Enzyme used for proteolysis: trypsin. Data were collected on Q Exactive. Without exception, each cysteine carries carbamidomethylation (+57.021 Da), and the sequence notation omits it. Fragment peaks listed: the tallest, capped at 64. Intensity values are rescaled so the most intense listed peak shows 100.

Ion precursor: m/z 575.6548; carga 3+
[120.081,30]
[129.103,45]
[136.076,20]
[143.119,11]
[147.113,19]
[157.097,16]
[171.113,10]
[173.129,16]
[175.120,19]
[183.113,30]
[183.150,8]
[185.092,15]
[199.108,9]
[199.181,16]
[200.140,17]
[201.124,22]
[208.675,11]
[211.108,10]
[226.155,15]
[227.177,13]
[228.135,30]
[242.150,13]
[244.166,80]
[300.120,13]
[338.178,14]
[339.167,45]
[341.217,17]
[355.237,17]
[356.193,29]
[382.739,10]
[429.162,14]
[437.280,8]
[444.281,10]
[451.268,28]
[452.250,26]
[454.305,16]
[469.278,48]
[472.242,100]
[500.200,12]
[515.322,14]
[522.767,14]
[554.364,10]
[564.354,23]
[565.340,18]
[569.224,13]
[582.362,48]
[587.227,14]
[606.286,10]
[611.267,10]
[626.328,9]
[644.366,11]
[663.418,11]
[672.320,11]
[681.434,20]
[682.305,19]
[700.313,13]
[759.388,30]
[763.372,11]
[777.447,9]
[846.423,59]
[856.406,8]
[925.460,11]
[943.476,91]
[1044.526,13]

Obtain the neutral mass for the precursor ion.
By the relation M = (m/z − 1.00728) × 3, M is 1723.943 Da.

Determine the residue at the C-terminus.
The residue is lysine (K).

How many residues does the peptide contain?
It contains 16 residues.

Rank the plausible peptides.
QVQLLVTPSDEASLPK (confidence 99%)

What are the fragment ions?
472.242 -> y9^2+ | 943.476 -> y9 | 244.166 -> y2 | 846.423 -> y8 | 469.278 -> b4 | 582.362 -> b5 | 129.103 -> y1-18 | 339.167 -> b3-17 | 759.388 -> y7 | 228.135 -> b2 | 183.113 -> internal VT-18 | 356.193 -> b3 | 451.268 -> b4-18 | 452.250 -> b4-17 | 564.354 -> b5-18 | 201.124 -> internal VT | 681.434 -> b6 | 147.113 -> y1 | 565.340 -> b5-17 | 355.237 -> internal QLL | 341.217 -> internal VQL | 200.140 -> a2 | 199.181 -> internal LL-28 | 454.305 -> internal VQLL | 157.097 -> internal PS-28 | 173.129 -> internal VT-28 | 226.155 -> y2-18 | 185.092 -> internal PS | 515.322 -> y5 | 429.162 -> internal PSDE | 522.767 -> y10^2+ | 300.120 -> internal PSD | 227.177 -> internal LL | 1044.526 -> y10 | 242.150 -> internal QL | 500.200 -> internal PSDEA | 925.460 -> y9-18 | 644.366 -> y6 | 663.418 -> b6-18 | 171.113 -> internal TP-28 | 211.108 -> b2-17 | 554.364 -> a5 | 444.281 -> y4 | 199.108 -> internal TP

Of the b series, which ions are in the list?
b2, b3, b4, b5 and b6.

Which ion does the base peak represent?
The annotation at m/z 472.242 is y9^2+, which stands for the last 9 residues (PSDEASLPK), charge 2+.